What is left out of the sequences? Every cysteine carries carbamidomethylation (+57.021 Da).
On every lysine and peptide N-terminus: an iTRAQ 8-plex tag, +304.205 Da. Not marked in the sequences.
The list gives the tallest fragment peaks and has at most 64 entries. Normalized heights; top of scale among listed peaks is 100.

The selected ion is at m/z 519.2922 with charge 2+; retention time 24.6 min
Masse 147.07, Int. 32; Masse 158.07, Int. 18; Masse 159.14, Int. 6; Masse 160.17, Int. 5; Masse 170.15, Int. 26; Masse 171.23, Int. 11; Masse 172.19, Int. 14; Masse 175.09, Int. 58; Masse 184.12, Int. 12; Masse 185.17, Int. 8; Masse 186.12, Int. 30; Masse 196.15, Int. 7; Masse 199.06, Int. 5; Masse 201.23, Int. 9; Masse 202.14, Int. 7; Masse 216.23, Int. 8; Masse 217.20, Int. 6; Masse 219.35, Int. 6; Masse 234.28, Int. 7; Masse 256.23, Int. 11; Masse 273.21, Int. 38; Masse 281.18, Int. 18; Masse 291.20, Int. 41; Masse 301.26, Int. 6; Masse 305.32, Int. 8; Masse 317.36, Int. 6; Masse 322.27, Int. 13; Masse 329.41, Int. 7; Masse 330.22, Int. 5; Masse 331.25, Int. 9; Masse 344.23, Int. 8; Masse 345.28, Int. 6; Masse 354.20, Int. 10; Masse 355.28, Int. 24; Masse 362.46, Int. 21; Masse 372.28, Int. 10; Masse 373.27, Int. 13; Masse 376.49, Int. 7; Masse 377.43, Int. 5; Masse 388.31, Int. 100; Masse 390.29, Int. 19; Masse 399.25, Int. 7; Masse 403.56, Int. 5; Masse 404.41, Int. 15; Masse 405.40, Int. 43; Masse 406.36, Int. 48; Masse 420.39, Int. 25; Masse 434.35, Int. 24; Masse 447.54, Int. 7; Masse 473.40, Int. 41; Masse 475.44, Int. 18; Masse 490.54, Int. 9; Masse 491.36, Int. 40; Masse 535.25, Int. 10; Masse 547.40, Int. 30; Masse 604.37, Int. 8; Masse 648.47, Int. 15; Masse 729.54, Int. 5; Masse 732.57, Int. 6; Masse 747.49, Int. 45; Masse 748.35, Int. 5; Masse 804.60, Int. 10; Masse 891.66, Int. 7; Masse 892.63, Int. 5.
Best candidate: ELTVGSQ
Confidence in the match: 98%
Could also be: n/a
Chemical formula: C37[13C]7H76N11[15N]O16
Theoretical neutral mass: 1036.5707 Da
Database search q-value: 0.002
Source protein: Nuclear pore complex protein Nup98-Nup96 (Nup98, P49793)
Residues: 1810-1816
Observed mass: 1036.570 Da
Order taken from the database: none
Peak identities:
147.07: y1
234.28: y2
291.20: y3
390.29: y4
491.36: y5
604.37: y6
434.35: b1
547.40: b2
648.47: b3
747.49: b4
804.60: b5
891.66: b6
216.23: y2-H2O
273.21: y3-H2O
372.28: y4-H2O
373.27: y4-NH3
729.54: b4-H2O
406.36: a1
748.35: b4 13C
892.63: b6 13C

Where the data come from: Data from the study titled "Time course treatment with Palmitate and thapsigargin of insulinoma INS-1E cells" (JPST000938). Derived from Rattus rattus. Sample details: material: INS-1E insulinoma cells; strain: INS-1E. Peptides were produced with trypsin as the protease. Tandem mass spectra were obtained on LTQ Orbitrap Velos by means of CID fragmentation. Expect fragment mass errors of up to 0.5 m/z.